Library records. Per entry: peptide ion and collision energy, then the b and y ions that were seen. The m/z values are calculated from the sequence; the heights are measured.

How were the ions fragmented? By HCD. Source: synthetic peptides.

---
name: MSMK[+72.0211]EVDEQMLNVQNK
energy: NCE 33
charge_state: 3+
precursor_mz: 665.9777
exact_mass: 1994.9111
mz_values: [147.113,219.080,261.156,340.143,358.208,389.214,389.677,447.191,488.283,550.236,602.326,641.262,679.279,715.410,778.347,846.450,889.427,893.374,974.509,1022.417,1103.551,1150.475,1218.578,1281.516]
intensity_values: [249,98,497,38,95,322,42,79,415,362,932,31,469,1000,321,612,19,308,110,139,70,185,37,54]
annotation: ["y1+","b2+","y2+","b5++","y6++","y3+","b6++","b7++","y4+","b4+","y5+","b10++","b5+","y6+","b6+","y7+","y14++","b7+","y8+","b8+","y9+","b9+","y10+","b10+"]

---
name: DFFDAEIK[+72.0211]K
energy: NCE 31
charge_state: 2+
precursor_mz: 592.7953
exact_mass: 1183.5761
mz_values: [147.113,263.103,347.229,410.171,460.313,525.198,589.356,596.235,660.393,725.278,775.420,922.488]
intensity_values: [499,1000,963,83,232,21,176,21,591,43,795,641]
annotation: ["y1+","b2+","y2+","b3+","y3+","b4+","y4+","b5+","y5+","b6+","y6+","y7+"]

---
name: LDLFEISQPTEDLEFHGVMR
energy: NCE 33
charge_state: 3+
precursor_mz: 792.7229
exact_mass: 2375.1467
mz_values: [175.119,229.118,300.158,306.159,342.202,462.249,489.271,494.755,552.269,599.308,616.790,618.313,667.314,715.840,746.377,823.386,875.419,879.928,944.449,988.503,1101.525,1103.530,1232.573,1333.620,1430.673,1645.764]
intensity_values: [451,461,56,80,299,230,28,19,22,228,56,92,93,739,301,74,274,84,60,234,520,334,236,143,1000,56]
annotation: ["y1+","b2+","y5++","y2+","b3+","y4+","b4+","y8++","y9++","y5+","y10++","b5+","y11++","y12++","y6+","y14++","y7+","y15++","y16++","y8+","b19++","y9+","y10+","y11+","y12+","y14+"]